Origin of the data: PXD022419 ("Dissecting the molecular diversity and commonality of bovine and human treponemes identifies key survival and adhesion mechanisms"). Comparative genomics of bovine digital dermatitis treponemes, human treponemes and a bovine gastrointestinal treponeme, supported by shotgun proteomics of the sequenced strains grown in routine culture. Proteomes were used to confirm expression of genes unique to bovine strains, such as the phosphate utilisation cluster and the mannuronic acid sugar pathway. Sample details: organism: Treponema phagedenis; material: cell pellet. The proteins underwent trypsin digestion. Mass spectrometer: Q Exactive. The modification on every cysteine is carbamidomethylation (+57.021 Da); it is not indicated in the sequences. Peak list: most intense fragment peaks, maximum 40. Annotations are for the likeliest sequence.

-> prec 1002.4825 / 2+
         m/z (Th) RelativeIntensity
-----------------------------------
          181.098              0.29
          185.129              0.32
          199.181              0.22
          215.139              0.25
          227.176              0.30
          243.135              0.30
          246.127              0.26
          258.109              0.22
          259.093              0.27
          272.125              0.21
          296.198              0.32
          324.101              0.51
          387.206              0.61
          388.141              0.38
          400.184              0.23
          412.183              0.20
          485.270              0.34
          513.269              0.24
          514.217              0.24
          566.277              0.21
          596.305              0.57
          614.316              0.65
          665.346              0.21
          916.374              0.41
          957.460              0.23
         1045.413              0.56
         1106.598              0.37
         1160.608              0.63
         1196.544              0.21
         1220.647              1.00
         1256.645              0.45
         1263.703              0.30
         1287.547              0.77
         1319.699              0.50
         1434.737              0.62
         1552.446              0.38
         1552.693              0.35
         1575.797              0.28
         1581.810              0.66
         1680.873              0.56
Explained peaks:
566.277	y4
665.346	y5
1106.598	y9
1220.647	y10
1319.699	y11
1434.737	y12
1581.810	y13
1680.873	y14
324.101	b2
1552.693	b13-17
Interpretation: YCVFDVNNTLLVMRPY (0.90)
Intensity explained: 32% | Bond coverage: 8 of 15 | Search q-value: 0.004 | Specificity: one end was not made by the enzyme | Stretches of unproven order: Y1-C2, N8-L11, M13-Y16